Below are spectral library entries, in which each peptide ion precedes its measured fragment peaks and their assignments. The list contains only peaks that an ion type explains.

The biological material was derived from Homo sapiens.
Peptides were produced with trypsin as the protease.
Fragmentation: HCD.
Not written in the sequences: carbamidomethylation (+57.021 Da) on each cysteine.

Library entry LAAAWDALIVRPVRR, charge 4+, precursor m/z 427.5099
115.087: 552 = AA-CO internal
143.082: 374 = AA internal
157.134: 734 = a(2)
159.092: 1000 = immonium W
175.119: 933 = y(1)
185.129: 535 = b(2)
256.165: 136 = b(3)
448.300: 184 = y(7)(2+)
504.844: 167 = y(8)(2+)
531.850: 305 = y(9)-NH3(2+)
588.870: 201 = y(10)-H2O(2+)
589.364: 360 = y(10)-NH3(2+)
597.875: 558 = y(10)(2+)
682.404: 153 = y(11)-NH3(2+)
690.912: 219 = y(11)(2+)
691.415: 228 = y(11)(2+) isotope
P(correct): 0.99

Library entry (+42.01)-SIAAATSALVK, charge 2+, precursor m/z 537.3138
102.055: 102 = a(1)
143.082: 29 = AA internal
147.113: 44 = y(1)
157.134: 17 = IA-CO internal
185.129: 34 = IA internal
215.139: 1000 = a(2)
225.124: 74 = b(2)-H2O
243.133: 266 = b(2)
296.162: 33 = b(3)-H2O
314.171: 130 = b(3)
359.270: 34 = y(3)
385.209: 40 = b(4)
430.305: 30 = y(4)
517.342: 39 = y(5)
618.384: 93 = y(6)
689.420: 147 = y(7)
760.457: 245 = y(8)
831.493: 721 = y(9)
P(correct): 0.99